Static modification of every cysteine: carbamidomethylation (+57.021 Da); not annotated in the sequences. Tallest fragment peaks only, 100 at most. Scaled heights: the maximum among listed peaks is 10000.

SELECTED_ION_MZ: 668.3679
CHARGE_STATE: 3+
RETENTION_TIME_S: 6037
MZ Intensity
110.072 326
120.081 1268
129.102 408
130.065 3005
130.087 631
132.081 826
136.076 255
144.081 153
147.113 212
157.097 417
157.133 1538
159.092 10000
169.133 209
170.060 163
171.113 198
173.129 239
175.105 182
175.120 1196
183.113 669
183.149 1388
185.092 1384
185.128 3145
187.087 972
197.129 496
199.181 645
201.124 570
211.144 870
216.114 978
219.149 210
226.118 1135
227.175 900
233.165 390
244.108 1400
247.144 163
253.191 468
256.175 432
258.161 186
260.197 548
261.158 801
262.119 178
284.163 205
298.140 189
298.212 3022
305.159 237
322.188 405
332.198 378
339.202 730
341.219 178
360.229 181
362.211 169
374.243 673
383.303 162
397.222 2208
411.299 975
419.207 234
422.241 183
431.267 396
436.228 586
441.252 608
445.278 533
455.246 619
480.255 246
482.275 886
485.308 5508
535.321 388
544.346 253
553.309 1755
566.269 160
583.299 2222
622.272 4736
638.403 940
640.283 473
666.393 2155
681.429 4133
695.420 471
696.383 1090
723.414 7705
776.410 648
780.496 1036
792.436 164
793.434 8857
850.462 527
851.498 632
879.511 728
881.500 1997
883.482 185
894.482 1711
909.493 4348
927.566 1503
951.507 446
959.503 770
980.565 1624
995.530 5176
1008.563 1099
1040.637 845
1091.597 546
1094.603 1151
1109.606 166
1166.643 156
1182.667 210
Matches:
  RVPEALGWVTTPLFNFR (prob. 99%)
Mods: none | Calculated monoisotopic mass: 2002.0789 Da | Precursor error: +1.5 ppm | Taxon: Homo sapiens | Measured neutral mass: 2002.082 Da | Order not shown by the fragments: R1-V2, P3-E4
Explained peaks:
mz,ion
159.092,immonium W
793.434,y6
723.414,b7
995.530,y8
909.493,b8
185.128,AL internal
583.299,y4
397.222,y6++
666.393,b6
881.500,a8
553.309,b5
894.482,y7
980.565,a9
157.133,AL-CO internal
244.108,GW internal
183.149,PL-CO internal
120.081,b2-NH3++
175.120,y1
1094.603,y9
1008.563,b9
696.383,y5
216.114,GW-CO internal
482.275,b4
211.144,PL internal
261.158,LF internal
183.113,VT-H2O internal
776.410,y6-NH3
455.246,b8++
436.228,y3
201.124,VT internal
1091.597,b10-H2O
197.129,VP internal
695.420,a7
256.175,b2
322.188,y2
233.165,LF-CO internal
173.129,VT-CO internal
305.159,y2-NH3
419.207,y3-NH3
169.133,VP-CO internal
171.113,LG internal
298.140,PEA internal
262.119,FN internal
362.211,b7++
1109.606,b10
566.269,y4-NH3

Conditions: The specimen is from Homo sapiens. Sample details: material: colon tissue; method: LC-MS/MS, Q Exactive HF. Protease used: trypsin. For these spectra the fragmentation method was HCD.